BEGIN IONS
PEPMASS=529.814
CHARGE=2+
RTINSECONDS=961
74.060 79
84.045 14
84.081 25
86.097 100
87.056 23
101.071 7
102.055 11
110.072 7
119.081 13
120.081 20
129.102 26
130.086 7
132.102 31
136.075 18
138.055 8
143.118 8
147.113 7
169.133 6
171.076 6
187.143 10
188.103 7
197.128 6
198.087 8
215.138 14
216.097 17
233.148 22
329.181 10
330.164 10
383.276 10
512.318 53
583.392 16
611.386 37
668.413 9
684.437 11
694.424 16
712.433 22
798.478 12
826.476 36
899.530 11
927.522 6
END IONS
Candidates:
- RLLEVTNTI (near certain)
Modified residues: none
Calculated mass: 1057.6132 Da
Intensity explained: 76%
Backbone bonds with an ion: 6 of 8
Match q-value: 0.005
Protein match: Protein mono-ADP-ribosyltransferase PARP14 (PARP14, Q460N5)
Protein positions: 222-230
Order taken from the database: R1-L3
Annotation: L/I immonium = 86.097 | T immonium = 74.060 | b4 = 512.318 | b5 = 611.386 | b7 = 826.476 | y1 = 132.102 | N immonium = 87.056 | b6 = 712.433 | y2 = 233.148 | int(TN) = 216.097 | a5 = 583.392 | b6-H2O = 694.424 | y2-H2O = 215.138 | E-H2O immonium = 84.045 | a7 = 798.478 | E immonium = 102.055 | a8 = 899.530 | a6 = 684.437 | y3-NH3 = 330.164 | y3-H2O = 329.181 | b3 = 383.276 | int(TN-H2O) = 198.087 | int(TN-CO) = 188.103 | b8 = 927.522

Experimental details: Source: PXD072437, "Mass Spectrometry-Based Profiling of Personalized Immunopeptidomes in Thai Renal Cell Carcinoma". Derived from Homo sapiens. Recorded for this sample: material: kidney tumour tissue; clinical group: renal cell carcinoma; extract: HLA class I immunopeptides (W6/32 immunoprecipitation); fraction: 5. Sample preparation did not include digestion with a protease. The mass spectrometer was Q Exactive HF.